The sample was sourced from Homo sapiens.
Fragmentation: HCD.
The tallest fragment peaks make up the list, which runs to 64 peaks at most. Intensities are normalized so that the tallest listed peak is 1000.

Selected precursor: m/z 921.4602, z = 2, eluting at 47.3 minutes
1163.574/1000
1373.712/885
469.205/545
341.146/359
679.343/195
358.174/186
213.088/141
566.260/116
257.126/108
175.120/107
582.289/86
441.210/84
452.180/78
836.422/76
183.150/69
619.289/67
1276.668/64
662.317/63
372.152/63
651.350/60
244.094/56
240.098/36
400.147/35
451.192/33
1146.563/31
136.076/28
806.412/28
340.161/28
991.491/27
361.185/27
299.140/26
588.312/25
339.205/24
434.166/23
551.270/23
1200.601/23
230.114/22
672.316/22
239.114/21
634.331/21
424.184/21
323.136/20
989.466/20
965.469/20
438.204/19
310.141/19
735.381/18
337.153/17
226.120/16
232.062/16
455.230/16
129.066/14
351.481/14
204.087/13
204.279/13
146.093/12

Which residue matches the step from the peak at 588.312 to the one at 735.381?
The peaks are 147.069 apart, matching phenylalanine (F) with residue mass 147.068.

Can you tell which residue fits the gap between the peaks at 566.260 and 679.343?
Between the peaks lies a gap of 113.083, matching leucine or isoleucine (L/I), for which the residue mass is 113.084.

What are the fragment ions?
mz,ion
1163.574,y10
1373.712,y12
469.205,b4
341.146,b3
679.343,b6
213.088,b2
566.260,b5
257.126,internal QQ
175.120,y1
582.289,y10²⁺
441.210,a4
452.180,b4-NH3
836.422,y7
1276.668,y11
662.317,b6-NH3
372.152,internal DQQ
651.350,a6
244.094,internal DQ
451.192,b4-H2O
806.412,y14-H2O²⁺
361.185,y3
588.312,y5
339.205,internal QPI
323.136,b3-H2O
989.466,b9-NH3
965.469,y8
735.381,y6
226.120,internal QP

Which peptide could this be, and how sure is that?
  PDQQPIPTETFQVADR	99%

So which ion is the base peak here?
Ion y10 is the peak at m/z 1163.574: the last 10 residues (PTETFQVADR), charge 1+.